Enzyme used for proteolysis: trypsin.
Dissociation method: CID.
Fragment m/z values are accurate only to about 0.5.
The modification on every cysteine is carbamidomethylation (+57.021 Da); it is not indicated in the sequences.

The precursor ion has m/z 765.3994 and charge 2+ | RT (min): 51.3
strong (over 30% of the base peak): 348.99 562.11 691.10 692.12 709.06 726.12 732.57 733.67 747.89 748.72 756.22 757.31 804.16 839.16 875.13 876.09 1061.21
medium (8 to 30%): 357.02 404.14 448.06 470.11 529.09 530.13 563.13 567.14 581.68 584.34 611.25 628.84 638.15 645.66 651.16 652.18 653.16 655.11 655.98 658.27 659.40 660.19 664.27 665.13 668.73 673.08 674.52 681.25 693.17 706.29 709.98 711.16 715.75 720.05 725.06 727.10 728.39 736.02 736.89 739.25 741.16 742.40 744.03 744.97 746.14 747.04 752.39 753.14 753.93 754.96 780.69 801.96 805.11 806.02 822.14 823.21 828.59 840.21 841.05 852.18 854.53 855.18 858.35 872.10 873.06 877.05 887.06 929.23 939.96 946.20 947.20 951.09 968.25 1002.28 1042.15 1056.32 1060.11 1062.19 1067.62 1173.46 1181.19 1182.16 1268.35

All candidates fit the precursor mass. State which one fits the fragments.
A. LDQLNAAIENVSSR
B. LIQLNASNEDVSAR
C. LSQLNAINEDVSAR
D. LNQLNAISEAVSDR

It's A: LDQLNAAIENVSSR. The number of matched b and y ions is 20 for A, 6 for B, 3 for C and 6 for D.

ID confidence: secure, 99%
Peak annotations:
m/z 348.99: y3
m/z 357.02: b3
m/z 448.06: y4
m/z 470.11: b4
m/z 562.11: y5
m/z 563.13: y5+i
m/z 567.14: b5-NH3
m/z 638.15: b6-NH3
m/z 651.16: y12(2+)
m/z 655.11: b6
m/z 655.98: b6+i
m/z 673.08: y6-H2O
m/z 691.10: y6
m/z 692.12: y6+i
m/z 709.06: y13(2+) or b7-NH3
m/z 726.12: b7
m/z 727.10: b7+i
m/z 756.22: prec-H2O(2+)
m/z 804.16: y7
m/z 805.11: y7+i
m/z 839.16: b8
m/z 840.21: b8+i
m/z 875.13: y8
m/z 929.23: y9-NH3
m/z 946.20: y9
m/z 968.25: b9
m/z 1173.46: y11
m/z 1268.35: b12